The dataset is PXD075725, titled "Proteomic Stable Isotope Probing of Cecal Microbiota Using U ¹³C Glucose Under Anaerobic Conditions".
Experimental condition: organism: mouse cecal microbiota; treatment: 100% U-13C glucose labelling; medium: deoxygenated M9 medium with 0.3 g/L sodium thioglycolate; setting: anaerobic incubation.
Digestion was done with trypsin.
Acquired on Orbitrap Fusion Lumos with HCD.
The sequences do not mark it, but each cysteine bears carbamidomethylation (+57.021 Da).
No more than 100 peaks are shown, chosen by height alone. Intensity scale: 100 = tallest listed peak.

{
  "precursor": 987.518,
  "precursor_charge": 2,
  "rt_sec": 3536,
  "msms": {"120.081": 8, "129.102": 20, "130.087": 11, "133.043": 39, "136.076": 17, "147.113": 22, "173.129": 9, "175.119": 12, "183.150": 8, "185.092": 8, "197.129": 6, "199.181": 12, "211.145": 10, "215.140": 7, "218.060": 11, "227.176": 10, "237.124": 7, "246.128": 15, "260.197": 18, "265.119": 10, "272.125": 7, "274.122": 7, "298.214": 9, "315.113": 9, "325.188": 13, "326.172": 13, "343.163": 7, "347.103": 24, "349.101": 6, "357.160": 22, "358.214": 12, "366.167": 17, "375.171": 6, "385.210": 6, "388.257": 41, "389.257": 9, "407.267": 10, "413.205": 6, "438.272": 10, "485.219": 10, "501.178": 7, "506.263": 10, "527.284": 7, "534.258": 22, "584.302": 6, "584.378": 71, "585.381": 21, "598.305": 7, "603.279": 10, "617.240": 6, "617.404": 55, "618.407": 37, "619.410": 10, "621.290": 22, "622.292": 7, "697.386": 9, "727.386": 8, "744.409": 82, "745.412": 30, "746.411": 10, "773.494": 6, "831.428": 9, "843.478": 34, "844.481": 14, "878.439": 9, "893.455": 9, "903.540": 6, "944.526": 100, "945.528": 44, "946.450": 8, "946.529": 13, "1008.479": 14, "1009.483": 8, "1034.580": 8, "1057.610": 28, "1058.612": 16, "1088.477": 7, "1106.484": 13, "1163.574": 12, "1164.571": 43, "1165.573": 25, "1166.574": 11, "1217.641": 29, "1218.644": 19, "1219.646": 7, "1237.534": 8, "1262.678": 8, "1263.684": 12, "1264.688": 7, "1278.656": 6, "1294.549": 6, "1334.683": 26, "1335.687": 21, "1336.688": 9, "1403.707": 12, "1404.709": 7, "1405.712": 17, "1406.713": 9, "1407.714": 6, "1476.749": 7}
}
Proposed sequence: LIAAEAAGLGVDSGMSAATIR
Conf.: 90%
Modifications: none | Formula: C83H144N24O29S | Measured neutral mass: 1973.021 Da
Fragment assignments:
m/z 175.12: y(1)
m/z 199.18: a(2)
m/z 227.18: b(2)
m/z 298.21: b(3)
m/z 697.39: b(8)
m/z 893.46: y(9)
m/z 1008.48: y(10)
m/z 1009.48: y(10) 13C
m/z 1164.57: y(12)
m/z 1165.57: y(12) 13C
m/z 1166.57: y(12) 13C2
m/z 1334.68: y(14)
m/z 1335.69: y(14) 13C
m/z 1336.69: y(14) 13C2
m/z 1405.71: y(15)
m/z 1406.71: y(15) 13C
m/z 1407.71: y(15) 13C2
m/z 1476.75: y(16)